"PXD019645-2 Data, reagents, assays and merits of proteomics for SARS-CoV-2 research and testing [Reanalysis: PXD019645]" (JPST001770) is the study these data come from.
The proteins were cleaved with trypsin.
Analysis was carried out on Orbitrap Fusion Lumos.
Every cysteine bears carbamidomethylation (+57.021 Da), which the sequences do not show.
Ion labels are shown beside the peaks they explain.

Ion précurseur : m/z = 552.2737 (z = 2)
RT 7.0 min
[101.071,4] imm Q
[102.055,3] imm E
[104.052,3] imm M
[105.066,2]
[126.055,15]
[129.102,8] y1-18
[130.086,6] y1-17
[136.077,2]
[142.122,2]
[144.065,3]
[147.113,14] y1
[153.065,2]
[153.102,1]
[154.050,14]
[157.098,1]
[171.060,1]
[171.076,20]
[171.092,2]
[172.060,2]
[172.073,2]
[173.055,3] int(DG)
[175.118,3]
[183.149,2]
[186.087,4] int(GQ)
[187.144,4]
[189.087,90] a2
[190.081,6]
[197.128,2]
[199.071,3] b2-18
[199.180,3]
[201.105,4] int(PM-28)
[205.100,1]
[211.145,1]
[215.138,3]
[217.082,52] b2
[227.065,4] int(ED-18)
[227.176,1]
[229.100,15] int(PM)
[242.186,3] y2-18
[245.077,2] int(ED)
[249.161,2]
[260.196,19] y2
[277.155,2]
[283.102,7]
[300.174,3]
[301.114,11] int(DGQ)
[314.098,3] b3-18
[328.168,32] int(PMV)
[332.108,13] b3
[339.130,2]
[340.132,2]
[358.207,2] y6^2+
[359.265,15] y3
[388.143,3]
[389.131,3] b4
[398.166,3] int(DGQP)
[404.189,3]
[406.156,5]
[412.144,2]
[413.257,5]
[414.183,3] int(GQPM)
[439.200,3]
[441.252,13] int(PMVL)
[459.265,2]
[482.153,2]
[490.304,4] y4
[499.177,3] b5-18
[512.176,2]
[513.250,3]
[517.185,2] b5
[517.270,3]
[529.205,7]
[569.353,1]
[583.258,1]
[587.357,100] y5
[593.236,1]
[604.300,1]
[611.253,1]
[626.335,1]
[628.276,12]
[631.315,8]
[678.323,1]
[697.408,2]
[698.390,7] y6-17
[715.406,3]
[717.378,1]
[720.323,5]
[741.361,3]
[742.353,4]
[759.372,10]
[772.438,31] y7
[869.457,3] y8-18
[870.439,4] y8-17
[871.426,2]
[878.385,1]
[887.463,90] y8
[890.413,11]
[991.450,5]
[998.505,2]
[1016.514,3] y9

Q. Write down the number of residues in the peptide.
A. Number of residues: 10.

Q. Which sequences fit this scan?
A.
  SEDGQPMVLK [99%]

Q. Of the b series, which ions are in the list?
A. b2, b3, b4 and b5.

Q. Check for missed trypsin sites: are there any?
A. No missed sites.

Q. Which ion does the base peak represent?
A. m/z 587.357 is assigned as y5, that is, the last 5 residues (PMVLK), charge 1+.